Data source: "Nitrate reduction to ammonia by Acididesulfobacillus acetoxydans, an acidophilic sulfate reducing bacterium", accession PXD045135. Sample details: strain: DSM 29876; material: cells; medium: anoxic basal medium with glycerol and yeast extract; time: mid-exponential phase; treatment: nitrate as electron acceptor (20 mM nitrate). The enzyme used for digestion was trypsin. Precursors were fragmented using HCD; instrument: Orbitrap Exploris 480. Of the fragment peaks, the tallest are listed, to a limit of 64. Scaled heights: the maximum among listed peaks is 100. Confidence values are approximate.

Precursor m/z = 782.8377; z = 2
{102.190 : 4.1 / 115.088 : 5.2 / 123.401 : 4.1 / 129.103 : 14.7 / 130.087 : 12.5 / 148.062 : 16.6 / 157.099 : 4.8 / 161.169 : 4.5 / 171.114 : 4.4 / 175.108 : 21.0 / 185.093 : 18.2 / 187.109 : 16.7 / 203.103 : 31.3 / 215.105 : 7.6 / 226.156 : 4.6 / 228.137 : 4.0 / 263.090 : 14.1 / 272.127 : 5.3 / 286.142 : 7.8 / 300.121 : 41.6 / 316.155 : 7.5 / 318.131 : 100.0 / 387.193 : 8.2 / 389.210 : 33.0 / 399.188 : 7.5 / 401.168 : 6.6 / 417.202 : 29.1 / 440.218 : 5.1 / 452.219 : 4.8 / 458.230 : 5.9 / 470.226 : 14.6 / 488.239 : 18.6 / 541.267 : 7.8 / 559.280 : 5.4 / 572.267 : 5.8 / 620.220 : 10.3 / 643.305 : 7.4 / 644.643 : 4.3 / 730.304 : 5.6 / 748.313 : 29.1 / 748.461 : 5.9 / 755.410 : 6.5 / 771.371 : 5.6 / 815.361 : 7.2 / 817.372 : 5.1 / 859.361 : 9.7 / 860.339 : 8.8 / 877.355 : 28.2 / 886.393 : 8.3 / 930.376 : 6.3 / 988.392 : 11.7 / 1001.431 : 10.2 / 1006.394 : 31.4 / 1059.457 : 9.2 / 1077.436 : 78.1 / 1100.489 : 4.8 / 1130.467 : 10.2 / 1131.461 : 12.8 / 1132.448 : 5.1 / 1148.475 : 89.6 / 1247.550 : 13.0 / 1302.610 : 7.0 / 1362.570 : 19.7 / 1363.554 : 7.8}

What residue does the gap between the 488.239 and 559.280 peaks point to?
Observed difference: 71.041. Matching residue: alanine (A). Residue mass: 71.037.

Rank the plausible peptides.
TTDVAAEEKNGADDE - 0.99

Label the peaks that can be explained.
y1 at 148.062 | internal VA at 171.114 | a2 at 175.108 | b2-H2O at 185.093 | internal DV-CO at 187.109 | b2 at 203.103 | internal DV at 215.105 | y2 at 263.090 | internal AAE at 272.127 | internal DVA at 286.142 | b3-H2O at 300.121 | internal TDV at 316.155 | b3 at 318.131 | internal EEK at 387.193 | b4-H2O at 399.188 | internal AAEE at 401.168 | b4 at 417.202 | internal AEEK at 458.230 | b5-H2O at 470.226 | b5 at 488.239 | b6-H2O at 541.267 | b6 at 559.280 | y6 at 620.220 | y7-H2O at 730.304 | y7 at 748.313 | b8 at 817.372 | y8-H2O at 859.361 | y8-NH3 at 860.339 | y8 at 877.355 | y9-H2O at 988.392 | y9 at 1006.394 | y10 at 1077.436 | y11-H2O at 1130.467 | y11-NH3 at 1131.461 | y11 at 1148.475 | y12 at 1247.550 | b13 at 1302.610 | y13 at 1362.570

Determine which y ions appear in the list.
y1, y2, y6, y7, y8, y9, y10, y11, y12 and y13.

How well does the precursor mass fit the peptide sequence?
The expected m/z is 782.8341, making the error +4.6 ppm.

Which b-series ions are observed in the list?
b2, b3, b4, b5, b6, b8 and b13.

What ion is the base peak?
Peak m/z 318.131 -> b3: the first 3 residues (TTD), charge 1+.